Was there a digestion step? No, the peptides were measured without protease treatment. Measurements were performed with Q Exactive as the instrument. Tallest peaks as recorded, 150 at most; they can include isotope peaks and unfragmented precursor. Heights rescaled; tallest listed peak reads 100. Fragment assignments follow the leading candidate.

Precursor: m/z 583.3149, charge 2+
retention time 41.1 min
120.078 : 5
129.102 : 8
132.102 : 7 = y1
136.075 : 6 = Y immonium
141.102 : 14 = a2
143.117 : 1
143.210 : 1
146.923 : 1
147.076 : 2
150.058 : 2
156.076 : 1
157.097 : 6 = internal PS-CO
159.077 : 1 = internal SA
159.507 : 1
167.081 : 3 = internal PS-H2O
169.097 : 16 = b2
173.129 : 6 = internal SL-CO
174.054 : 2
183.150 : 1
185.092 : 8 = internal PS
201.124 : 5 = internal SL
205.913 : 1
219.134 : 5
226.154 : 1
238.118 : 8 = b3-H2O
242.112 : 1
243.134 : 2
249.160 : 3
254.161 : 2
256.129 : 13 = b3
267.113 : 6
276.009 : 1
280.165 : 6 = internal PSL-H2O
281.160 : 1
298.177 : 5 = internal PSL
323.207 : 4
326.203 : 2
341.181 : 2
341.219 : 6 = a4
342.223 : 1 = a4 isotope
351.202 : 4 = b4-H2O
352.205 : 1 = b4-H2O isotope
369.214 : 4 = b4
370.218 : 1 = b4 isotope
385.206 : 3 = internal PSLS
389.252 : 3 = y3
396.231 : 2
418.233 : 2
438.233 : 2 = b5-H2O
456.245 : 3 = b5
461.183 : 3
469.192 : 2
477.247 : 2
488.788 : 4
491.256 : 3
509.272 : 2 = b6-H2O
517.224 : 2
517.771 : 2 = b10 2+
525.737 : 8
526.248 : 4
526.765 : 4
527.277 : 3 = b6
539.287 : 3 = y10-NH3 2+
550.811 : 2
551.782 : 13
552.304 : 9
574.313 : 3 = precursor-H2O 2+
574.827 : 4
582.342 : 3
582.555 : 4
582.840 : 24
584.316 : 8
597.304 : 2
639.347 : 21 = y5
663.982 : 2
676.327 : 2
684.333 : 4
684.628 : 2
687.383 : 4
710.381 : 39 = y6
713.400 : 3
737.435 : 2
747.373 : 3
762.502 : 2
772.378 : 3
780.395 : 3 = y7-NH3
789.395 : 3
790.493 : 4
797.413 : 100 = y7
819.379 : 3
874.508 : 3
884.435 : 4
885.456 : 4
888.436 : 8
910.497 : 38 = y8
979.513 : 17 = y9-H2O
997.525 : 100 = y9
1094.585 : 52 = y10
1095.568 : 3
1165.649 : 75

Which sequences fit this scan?
APSLSASYTRL - 0.99

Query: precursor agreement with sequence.
A theoretical m/z of 583.3142 puts the error at +1.2 ppm.